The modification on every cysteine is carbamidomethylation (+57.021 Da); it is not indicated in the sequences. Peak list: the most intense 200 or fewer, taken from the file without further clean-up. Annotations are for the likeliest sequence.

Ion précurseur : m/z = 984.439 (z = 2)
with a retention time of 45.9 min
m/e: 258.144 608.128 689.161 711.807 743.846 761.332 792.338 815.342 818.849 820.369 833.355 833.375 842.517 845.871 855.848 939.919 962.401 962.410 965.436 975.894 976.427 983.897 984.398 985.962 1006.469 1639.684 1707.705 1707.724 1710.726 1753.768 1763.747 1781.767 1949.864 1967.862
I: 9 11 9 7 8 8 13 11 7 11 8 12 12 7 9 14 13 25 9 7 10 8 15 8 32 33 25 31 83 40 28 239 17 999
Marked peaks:
258.144: y3
1006.469: y10
761.332: y14 2+
1707.705: y16
833.375: b7
962.410: b8
1639.684: b14
1710.726: b15
1781.767: b16
939.919: b17 2+
815.342: b7-H2O
1763.747: b16-H2O
1753.768: a16
1967.862: prec
Candidate: FLGEEEQEPEHQEGAAPA 90%
Formula: C84H122N22O33
Calculated mass: 1966.8545 Da
Intensity explained: 88%
Backbone bonds with an ion: 8 of 17
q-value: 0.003
Protein: Virion protein (A0A6M4B745)
Measured neutral mass: 1966.863 Da
Termini: one end was not made by the enzyme
Residues the ladder does not order: F1-L2, G3-E4, E5-Q7, P9-G14

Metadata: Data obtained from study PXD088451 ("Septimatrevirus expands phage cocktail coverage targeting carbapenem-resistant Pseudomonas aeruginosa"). Proteins were proteolysed with trypsin. The mass spectrometer was timsTOF HT.